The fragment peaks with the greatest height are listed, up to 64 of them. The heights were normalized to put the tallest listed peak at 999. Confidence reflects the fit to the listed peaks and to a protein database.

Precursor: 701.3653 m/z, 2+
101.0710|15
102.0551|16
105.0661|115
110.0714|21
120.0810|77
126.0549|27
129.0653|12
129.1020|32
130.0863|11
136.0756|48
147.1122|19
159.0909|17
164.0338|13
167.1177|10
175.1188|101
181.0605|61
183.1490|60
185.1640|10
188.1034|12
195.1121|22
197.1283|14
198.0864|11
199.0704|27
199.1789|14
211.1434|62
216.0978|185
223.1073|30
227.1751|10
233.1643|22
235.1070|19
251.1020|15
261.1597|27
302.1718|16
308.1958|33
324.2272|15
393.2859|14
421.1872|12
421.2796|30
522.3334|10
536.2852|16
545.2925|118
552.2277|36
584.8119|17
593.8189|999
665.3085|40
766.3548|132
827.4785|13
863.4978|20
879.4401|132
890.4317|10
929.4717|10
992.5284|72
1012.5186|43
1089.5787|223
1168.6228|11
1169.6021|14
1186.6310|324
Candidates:
1) SQPPLLTLMMDR	very strong
Modified residues: none | Elemental formula: C60H104N16O18S2 | Precursor error: +0.3 ppm | From protein: Trehalase (Treh, Q9JLT2) | Order taken from the database: S1-Q2, M10-D11
Ion assignments:
101.0710  imm Q
167.1177  internal PP-CO
175.1188  y1+
183.1490  internal PL-CO
188.1034  a2+
195.1121  internal PP
198.0864  b2-H2O+
199.0704  b2-NH3+
199.1789  internal LL-CO
211.1434  internal PL
216.0978  b2+
227.1751  internal LL
308.1958  internal PPL
324.2272  internal PLL
421.1872  y3+
421.2796  internal PPLL
536.2852  y9-H2O++
545.2925  y9++
552.2277  y4+
584.8119  y10-H2O++
593.8189  y10++
665.3085  y5+
766.3548  y6+
879.4401  y7+
992.5284  y8+
1089.5787  y9+
1168.6228  y10-H2O+
1169.6021  y10-NH3+
1186.6310  y10+

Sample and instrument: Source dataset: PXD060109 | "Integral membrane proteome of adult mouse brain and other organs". The specimen is from Mus musculus. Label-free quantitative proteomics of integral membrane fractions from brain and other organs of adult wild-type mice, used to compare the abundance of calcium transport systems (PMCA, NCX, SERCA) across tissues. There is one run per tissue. Conditions of this sample: genotype: wild type; material: intestine; extract: integral membrane fraction (carbonate-extracted); time: adult. Enzymatic digestion was performed using trypsin.